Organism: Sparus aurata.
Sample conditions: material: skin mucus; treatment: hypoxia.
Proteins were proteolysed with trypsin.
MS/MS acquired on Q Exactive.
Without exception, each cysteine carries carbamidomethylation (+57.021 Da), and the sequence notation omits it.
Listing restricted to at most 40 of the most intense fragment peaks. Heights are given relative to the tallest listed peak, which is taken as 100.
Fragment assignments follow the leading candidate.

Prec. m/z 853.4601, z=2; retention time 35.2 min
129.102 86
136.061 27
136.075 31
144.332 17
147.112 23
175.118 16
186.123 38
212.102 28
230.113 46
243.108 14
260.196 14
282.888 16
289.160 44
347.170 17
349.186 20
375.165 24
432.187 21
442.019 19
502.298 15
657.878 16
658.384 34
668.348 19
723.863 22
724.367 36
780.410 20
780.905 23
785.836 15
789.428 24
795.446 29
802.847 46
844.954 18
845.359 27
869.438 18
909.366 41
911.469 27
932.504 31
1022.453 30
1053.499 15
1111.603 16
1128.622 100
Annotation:
- 1128.62: y10
- 129.10: y1-H2O
- 230.11: b3
- 186.12: internal-GK
- 724.37: b14²⁺+i
- 658.38: y6
- 136.08: Imm-Y
- 932.50: y8
- 795.45: y7
- 212.10: b3-H2O
- 911.47: b9
- 375.17: b4-H2O
- 789.43: y14²⁺
- 147.11: y1
- 780.91: b15²⁺+i
- 723.86: b14²⁺
- 432.19: b5-H2O
- 349.19: internal-YGK
- 780.41: b15²⁺
- 1111.60: y10-NH3
- 502.30: y4
- 243.11: internal-NQ
- 260.20: y2
Candidates:
- GATYGKPVHHGVNQIK [0.99]
Formula: C76H120N24O21
Calculated monoisotopic mass: 1704.9060 Da
Share of listed intensity explained: 64%
Bond coverage: 9 of 15
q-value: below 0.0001
Organism: Sparus aurata
Precursor neutral mass: 1704.906 Da
Stretches of unproven order: G1-A2, Y4-K6, P7-V8, G11-V12, N13-Q14